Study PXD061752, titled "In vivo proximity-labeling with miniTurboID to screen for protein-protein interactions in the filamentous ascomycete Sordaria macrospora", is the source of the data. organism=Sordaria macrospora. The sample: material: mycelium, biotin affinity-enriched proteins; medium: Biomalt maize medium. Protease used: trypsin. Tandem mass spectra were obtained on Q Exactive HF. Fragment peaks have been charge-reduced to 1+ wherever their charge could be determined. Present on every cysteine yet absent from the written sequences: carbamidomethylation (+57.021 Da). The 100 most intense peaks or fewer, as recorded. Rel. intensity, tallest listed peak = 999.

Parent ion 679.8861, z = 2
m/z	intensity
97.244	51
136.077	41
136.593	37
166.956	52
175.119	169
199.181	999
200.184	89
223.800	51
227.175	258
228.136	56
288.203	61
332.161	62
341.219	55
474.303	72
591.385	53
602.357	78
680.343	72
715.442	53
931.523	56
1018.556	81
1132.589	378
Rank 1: LINSSEIQSVLR
Confidence: 0.99
Chemical formula: C58H103N17O20 | Theoretical neutral mass: 1357.7565 Da | Mass error: +0.8 ppm | Intensity explained: 85% | Protein: Large ribosomal subunit protein uL4 C-terminal domain-containing protein (SMACR_02606, A0A8S9A057) | Protein's organism: Sordaria macrospora | Precursor neutral mass: 1357.758 Da
Peaks accounted for: [(175.12, "y1"), (199.18, "a2"), (200.18, "a2 isotope"), (227.18, "b2"), (228.14, "int(IN)"), (288.20, "y2"), (341.22, "b3"), (474.30, "y4"), (602.36, "y5"), (715.44, "y6"), (931.52, "y8"), (1018.56, "y9"), (1132.59, "y10")]